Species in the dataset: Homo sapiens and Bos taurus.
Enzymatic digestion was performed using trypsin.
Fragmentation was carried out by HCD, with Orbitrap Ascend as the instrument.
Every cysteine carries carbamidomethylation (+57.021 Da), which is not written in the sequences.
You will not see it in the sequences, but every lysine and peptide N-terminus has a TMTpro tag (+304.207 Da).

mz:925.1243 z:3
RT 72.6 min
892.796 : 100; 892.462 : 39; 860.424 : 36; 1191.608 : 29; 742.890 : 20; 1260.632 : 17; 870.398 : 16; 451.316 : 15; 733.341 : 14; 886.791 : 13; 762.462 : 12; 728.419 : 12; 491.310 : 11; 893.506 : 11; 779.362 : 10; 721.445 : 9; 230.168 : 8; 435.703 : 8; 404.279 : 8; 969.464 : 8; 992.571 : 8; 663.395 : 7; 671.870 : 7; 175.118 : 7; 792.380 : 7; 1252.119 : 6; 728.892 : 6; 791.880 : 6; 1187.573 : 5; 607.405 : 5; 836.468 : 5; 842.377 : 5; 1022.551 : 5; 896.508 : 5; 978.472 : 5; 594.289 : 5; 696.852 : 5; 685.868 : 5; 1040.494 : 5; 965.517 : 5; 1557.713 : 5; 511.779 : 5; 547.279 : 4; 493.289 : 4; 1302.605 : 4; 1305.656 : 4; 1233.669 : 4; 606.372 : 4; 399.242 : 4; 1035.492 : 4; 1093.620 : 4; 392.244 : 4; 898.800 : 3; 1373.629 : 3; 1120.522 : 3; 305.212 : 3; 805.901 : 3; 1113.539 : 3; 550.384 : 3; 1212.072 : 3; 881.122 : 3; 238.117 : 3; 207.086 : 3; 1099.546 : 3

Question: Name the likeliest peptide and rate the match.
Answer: STIGVMVTAS(+79.97)HNPEEDNGVK
Chance of being right: 0.95
Lower-ranked matches: STIGVMVT(+79.97)ASHNPEEDNGVK (confidence 0.05)

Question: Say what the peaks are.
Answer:
tag ion	305.212
b1	392.244
y1	451.316
b2	493.289
y2	550.384
b3	606.372
y3	607.405
b4	663.395
b11-98^2	685.868
y4	721.445
b12-98^2	742.890
b5	762.462
b12^2	791.880
b12^2 M+1	792.380
y5	836.468
precursor-98^3	892.462
precursor-98^3 M+1	892.796
b6	893.506
y6	965.517
b7	992.571
b8	1093.620
y8	1191.608
b10-98	1233.669
y9	1305.656